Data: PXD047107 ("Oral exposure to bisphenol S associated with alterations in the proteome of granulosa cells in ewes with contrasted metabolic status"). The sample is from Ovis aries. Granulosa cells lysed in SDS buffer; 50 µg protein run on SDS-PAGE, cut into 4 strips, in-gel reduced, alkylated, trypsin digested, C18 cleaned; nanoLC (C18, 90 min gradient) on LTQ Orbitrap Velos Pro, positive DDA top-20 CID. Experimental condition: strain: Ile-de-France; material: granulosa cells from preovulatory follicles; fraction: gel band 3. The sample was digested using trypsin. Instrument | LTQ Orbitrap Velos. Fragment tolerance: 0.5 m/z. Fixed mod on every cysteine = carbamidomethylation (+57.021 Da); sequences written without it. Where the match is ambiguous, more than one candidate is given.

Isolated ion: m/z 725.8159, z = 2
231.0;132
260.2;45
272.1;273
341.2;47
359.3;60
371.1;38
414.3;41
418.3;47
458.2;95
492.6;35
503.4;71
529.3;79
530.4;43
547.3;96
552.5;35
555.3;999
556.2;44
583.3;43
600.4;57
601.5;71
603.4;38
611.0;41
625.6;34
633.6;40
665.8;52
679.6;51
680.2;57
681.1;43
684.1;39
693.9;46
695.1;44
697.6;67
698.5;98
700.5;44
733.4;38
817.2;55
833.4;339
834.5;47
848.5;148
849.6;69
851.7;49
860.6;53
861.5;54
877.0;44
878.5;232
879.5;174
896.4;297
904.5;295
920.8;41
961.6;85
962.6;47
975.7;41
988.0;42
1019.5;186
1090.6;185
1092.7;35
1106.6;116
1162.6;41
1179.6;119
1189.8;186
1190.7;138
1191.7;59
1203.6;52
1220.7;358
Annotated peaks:
y2 +PR	272.1
y3 +W	458.2
y4 +P	555.3
y6 +DY	833.4
y7 +A	904.5
y8 +D	1019.5
y9 +S	1106.6
y10 +N	1220.7
y10++	611.0
b2 +TE	231.0
b5 +NSD	547.3
b7 +AD	733.4
b8 +Y	896.4
b10 +PW	1179.6
y5-H2O	700.5
y10-NH3	1203.6
b4-H2O	414.3
b5-H2O	529.3
b6-H2O	600.4
b8-H2O	878.5
y4 M+1	556.2
y6 M+1	834.5
Best hit: TENSDADYPWPR
Match confidence: 0.99
PTMs: none | Formula: C63H87N17O23 | Monoisotopic mass: 1449.6161 Da | Precursor error: +0.8 ppm | Intensity explained: 60% | Cleavages seen: 9 of 11 | Neutral mass: 1449.617 Da | Order taken from the database: T1-E2, P11-R12